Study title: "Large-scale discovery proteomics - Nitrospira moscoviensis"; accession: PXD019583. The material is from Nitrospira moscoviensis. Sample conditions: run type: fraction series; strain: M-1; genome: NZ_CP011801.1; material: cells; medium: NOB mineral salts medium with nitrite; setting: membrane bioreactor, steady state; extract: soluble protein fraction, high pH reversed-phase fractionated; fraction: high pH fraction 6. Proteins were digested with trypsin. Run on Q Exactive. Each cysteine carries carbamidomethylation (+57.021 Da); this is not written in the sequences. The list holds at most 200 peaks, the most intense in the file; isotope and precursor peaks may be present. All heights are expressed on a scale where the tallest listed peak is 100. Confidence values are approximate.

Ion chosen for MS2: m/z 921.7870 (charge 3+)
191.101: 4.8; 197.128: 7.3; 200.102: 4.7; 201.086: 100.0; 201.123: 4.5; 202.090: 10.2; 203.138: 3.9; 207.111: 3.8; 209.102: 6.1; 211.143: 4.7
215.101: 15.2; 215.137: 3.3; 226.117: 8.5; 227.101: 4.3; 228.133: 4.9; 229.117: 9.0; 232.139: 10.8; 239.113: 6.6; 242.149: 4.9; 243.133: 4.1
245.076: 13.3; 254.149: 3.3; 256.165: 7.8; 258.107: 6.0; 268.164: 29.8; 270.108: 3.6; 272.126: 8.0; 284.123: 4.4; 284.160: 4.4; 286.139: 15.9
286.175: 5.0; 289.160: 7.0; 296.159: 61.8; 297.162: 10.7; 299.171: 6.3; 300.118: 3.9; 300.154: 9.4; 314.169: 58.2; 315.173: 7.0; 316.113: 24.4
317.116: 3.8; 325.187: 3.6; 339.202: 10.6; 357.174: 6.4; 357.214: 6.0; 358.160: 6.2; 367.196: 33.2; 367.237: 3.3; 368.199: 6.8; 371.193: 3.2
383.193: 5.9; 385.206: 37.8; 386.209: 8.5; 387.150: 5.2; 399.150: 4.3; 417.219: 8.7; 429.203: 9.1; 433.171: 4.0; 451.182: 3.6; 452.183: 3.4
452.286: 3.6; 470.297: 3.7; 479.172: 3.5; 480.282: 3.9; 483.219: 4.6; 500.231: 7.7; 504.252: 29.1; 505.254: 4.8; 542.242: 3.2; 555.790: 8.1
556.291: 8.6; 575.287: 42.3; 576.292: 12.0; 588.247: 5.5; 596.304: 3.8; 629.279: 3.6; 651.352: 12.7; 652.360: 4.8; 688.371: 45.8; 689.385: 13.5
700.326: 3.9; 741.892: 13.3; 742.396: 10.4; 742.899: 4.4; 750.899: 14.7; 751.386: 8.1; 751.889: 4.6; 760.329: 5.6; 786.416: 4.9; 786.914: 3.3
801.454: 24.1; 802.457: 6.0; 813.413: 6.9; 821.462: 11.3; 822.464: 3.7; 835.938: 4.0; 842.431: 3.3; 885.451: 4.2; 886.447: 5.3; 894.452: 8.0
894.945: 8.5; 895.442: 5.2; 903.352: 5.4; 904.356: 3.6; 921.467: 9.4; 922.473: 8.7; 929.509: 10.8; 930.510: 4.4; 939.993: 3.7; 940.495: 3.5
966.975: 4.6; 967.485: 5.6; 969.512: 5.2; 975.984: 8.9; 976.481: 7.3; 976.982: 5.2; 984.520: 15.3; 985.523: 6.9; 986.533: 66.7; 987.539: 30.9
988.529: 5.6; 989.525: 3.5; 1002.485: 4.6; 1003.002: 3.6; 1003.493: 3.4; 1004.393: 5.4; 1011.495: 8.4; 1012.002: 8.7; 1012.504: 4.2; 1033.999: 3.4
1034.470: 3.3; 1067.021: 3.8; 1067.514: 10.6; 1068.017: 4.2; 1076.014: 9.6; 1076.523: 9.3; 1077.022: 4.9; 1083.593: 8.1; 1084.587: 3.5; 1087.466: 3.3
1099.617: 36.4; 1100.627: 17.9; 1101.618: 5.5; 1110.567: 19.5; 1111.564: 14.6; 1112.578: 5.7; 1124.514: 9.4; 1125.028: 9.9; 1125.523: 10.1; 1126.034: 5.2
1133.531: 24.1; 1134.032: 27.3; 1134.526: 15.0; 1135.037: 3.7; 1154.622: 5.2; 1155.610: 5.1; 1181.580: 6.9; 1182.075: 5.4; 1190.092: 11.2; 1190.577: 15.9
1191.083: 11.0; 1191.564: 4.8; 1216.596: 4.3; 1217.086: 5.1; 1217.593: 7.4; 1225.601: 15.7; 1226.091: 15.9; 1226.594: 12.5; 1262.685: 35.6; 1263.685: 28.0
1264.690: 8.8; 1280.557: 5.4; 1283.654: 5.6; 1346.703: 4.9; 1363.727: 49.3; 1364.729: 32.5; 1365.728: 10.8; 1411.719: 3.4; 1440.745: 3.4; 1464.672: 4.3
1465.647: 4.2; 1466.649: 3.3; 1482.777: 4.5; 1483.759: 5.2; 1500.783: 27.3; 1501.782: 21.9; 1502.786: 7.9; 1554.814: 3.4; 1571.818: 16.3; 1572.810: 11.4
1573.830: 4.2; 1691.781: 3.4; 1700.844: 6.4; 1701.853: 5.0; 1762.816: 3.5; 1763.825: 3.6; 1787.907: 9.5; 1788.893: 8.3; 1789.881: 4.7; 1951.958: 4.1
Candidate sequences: {"EAIAIDEAYSEAHTYLGQILASQNR": 0.99}
Formula: C120H187N33O42
Calculated monoisotopic mass: 2762.3511 Da
Precursor error: -4.3 ppm
Share of listed intensity explained: 64%
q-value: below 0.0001
Protein match: Putative Type IV pilus biogenesis/stability protein PilW (NITMOv2_3688, A0A0K2GGJ3)
Position in protein: 104-128
Neutral mass: 2762.339 Da
Order not shown by the fragments: E1-A2, S10-E11, N24-R25
Assignments: 201.086 is b2 | 986.533 is y9 | 296.159 is b3-18 | 314.169 is b3 | 1363.727 is y12 | 688.371 is y6 | 575.287 is y5 | 385.206 is b4 | 1099.617 is y10 | 1262.685 is y11 | 367.196 is b4-18 | 1364.729 is y12 iso1 | 987.539 is y9 iso1 | 504.252 is y4 | 1263.685 is y11 iso1 | 1500.783 is y13 | 1134.032 is y20^2 iso1 | 316.113 is internal-DEA | 801.454 is y7 | 1133.531 is y20^2 | 1501.782 is y13 iso1 | 1100.627 is y10 iso1 | 1571.818 is y14 | 1225.601 is y22^2 | 1134.526 is y20^2 iso2 | 750.899 is y13^2 | 245.076 is internal-DE | 741.892 is y13-18^2 | 576.292 is y5 iso1 | 1572.810 is y14 iso1 | 1365.728 is y12 iso2 | 929.509 is y8 | 297.162 is b3-18 iso1 | 1067.514 is y19-17^2 | 742.396 is y13-18^2 iso1 | 202.090 is b2 iso1 | 1076.014 is y19^2 | 1787.907 is y16 | 300.154 is internal-AID | 1076.523 is y19^2 iso1 | 229.117 is internal-ID | 975.984 is y17^2 | 1264.690 is y11 iso2 | 417.219 is y3 | 1012.002 is y18^2 iso1 | 386.209 is b4 iso1 | 1011.495 is y18^2 | 894.452 is y16^2 | 1502.786 is y13 iso2 | 256.165 is internal-AIA | 976.481 is y17^2 iso1 | 315.173 is b3 iso1 | 289.160 is y2 | 368.199 is b4-18 iso1 | 239.113 is internal-HT | 299.171 is internal-LGQ | 358.160 is internal-IDE | 209.102 is internal-AH | 357.214 is a4 | 802.457 is y7 iso1 | 967.485 is y17-18^2 iso1 | 969.512 is y9-17 | 1483.759 is y13-17 | 976.982 is y17^2 iso2 | 286.175 is a3 | 1077.022 is y19^2 iso2 | 1346.703 is y12-17 | 786.416 is y14^2 | 242.149 is internal-QI | 505.254 is y4 iso1 | 966.975 is y17-18^2 | 201.123 is internal-ID-28 | 1482.777 is y13-18 | 930.510 is y8 iso1 | 742.899 is y13-18^2 iso2 | 1216.596 is y22-18^2 | 885.451 is y16-18^2 | 1012.504 is y18^2 iso2 | 1068.017 is y19-17^2 iso1 | 480.282 is b5-18 | 317.116 is internal-DEA iso1 | 1067.021 is y19-18^2 | 1135.037 is y20^2 iso3 | 451.182 is internal-EAYS | 479.172 is internal-DEAY | 842.431 is y15-17^2 | 786.914 is y14^2 iso1